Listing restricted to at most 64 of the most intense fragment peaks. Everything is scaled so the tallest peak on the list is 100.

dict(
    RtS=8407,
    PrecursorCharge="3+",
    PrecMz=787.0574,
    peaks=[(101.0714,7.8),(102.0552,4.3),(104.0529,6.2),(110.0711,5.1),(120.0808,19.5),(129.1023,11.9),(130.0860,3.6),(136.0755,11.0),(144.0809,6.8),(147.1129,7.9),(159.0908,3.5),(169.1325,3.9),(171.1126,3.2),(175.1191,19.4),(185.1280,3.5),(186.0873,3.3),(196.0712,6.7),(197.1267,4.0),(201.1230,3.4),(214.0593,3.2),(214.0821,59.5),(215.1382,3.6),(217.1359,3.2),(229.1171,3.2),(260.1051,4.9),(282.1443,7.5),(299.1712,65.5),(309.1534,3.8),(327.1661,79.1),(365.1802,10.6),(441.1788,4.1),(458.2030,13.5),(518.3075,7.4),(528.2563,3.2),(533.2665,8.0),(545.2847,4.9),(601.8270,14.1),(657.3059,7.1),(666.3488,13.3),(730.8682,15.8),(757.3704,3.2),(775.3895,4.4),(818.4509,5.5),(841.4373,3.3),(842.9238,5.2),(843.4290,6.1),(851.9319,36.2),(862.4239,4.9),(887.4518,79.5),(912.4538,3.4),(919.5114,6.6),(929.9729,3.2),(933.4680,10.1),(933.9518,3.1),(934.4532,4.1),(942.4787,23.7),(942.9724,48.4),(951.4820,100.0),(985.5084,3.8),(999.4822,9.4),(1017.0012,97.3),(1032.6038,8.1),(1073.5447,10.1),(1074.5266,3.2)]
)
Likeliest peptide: (+27.99)-ANLMQAEIEELRASLEQTER (probable)
Mods: formylation on the N-terminus
Calculated monoisotopic mass: 2358.1485 Da
Precursor mass error: +0.8 ppm
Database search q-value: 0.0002
From protein: Myosin-4 (Myh4, Q5SX39)
Location: 1682-1701
Neutral mass: 2358.150 Da
Order not fixed by the main ion series: A1-N2, E7-I8, L15-E16, Q17-E19
Ion assignments: 101.0714 [Q immonium]; 102.0552 [E immonium]; 104.0529 [M immonium]; 175.1191 [y(1)]; 186.0873 [a(2)]; 196.0712 [b(2)-H2O]; 201.1230 [int. SL]; 214.0821 [b(2)]; 260.1051 [int. MQ]; 299.1712 [a(3)]; 309.1534 [b(3)-H2O]; 327.1661 [b(3)]; 441.1788 [b(4)-NH3]; 458.2030 [b(4)]; 533.2665 [y(4)]; 545.2847 [y(9)^2+]; 601.8270 [y(10)^2+]; 657.3059 [b(6)]; 666.3488 [y(11)^2+]; 730.8682 [y(12)^2+]; 775.3895 [y(6)]; 842.9238 [y(14)-H2O^2+]; 843.4290 [y(14)-NH3^2+]; 851.9319 [y(14)^2+]; 862.4239 [y(7)]; 887.4518 [y(15)^2+]; 933.4680 [y(8)]; 942.4787 [y(16)-H2O^2+]; 942.9724 [y(16)-NH3^2+]; 951.4820 [y(16)^2+]; 1017.0012 [y(17)^2+]; 1073.5447 [y(18)^2+]

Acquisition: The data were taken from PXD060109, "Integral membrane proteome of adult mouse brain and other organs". The sample derives from Mus musculus. The sample: genotype: wild type; material: skeletal muscle; extract: integral membrane fraction (carbonate-extracted); time: adult. Digestion: trypsin.